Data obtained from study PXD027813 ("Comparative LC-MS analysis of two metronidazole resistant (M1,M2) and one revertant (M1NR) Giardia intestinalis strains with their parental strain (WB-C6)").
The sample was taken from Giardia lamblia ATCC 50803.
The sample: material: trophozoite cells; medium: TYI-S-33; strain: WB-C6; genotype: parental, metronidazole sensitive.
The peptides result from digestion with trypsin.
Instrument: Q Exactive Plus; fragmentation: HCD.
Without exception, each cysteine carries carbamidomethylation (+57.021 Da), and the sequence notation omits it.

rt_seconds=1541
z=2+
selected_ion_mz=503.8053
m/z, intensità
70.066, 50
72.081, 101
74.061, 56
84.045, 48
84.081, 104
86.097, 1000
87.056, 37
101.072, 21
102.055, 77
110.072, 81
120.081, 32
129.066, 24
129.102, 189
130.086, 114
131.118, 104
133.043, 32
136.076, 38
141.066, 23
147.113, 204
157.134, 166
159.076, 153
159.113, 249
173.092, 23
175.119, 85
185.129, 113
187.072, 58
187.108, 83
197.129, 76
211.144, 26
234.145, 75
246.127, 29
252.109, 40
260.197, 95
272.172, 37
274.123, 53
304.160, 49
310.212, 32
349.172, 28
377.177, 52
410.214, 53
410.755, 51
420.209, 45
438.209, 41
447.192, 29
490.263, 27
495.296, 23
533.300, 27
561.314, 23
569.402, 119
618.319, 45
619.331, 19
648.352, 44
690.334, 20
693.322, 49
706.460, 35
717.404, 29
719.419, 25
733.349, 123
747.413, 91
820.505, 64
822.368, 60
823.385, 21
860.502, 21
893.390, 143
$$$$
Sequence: SVNHPLVLK
How sure: secure
Calculated monoisotopic mass: 1005.5971 Da
Intensity explained: 58%
Cleavages seen: 6 of 8
Protein match: Kinase, NEK (GL50803_0015411, A8BH24)
Organism: Giardia intestinalis
Explained peaks:
| m/z | ion |
|---|---|
| 70.066 | immonium P |
| 72.081 | immonium V |
| 84.081 | immonium K-NH3 |
| 86.097 | immonium L/I |
| 87.056 | immonium N |
| 110.072 | immonium H |
| 129.102 | y1-H2O |
| 130.086 | y1-NH3 |
| 147.113 | y1 |
| 159.113 | a2 |
| 187.108 | b2 |
| 211.144 | int PL |
| 252.109 | int NH |
| 260.197 | y2 |
| 310.212 | int PLV |
| 410.214 | a4 |
| 410.755 | y7^2+ |
| 438.209 | b4 |
| 495.296 | prec-NH3^2+ |
| 569.402 | y5 |
| 648.352 | b6 |
| 706.460 | y6 |
| 719.419 | a7 |
| 747.413 | b7 |
| 820.505 | y7 |
| 860.502 | b8 |